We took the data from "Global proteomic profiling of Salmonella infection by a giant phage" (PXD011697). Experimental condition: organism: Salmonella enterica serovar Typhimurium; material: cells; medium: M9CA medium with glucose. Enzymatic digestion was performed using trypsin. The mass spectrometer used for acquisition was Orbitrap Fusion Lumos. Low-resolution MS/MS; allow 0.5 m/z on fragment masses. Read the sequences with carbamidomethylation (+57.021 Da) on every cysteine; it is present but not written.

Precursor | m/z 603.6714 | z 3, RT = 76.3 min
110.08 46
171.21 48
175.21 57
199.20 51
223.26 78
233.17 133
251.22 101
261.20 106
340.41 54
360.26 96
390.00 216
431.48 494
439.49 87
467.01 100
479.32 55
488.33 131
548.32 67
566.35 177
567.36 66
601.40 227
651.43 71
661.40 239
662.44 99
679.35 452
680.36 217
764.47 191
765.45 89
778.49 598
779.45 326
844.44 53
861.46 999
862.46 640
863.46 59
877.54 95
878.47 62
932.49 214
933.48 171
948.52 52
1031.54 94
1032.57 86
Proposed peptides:
1. HILDSIVVAPYLQGQR - confident, 99%
Chemical formula: C82H133N23O23 | Error: -1.2 ppm | Intensity explained: 91% | Neutral mass: 1807.992 Da | Order not shown by the fragments: H1-I2, L3-D4, G14-Q15
Explained peaks: 175.21 -> y1; 223.26 -> a2; 233.17 -> b2-18; 251.22 -> b2; 340.41 -> b6^2; 360.26 -> y3; 390.00 -> b7^2; 431.48 -> y7^2; 439.49 -> b8^2; 467.01 -> y8^2; 479.32 -> b4; 488.33 -> y4; 548.32 -> b5-18; 566.35 -> b5; 567.36 -> b5+i; 601.40 -> y5; 651.43 -> a6; 661.40 -> b12^2 or b6-18; 679.35 -> b6; 680.36 -> b6+i; 764.47 -> y6; 765.45 -> y6+i; 778.49 -> b7; 779.45 -> b7+i; 844.44 -> y7-17; 861.46 -> y7; 862.46 -> y7+i; 877.54 -> b8; 878.47 -> b8+i; 932.49 -> y8; 948.52 -> b9; 1031.54 -> y9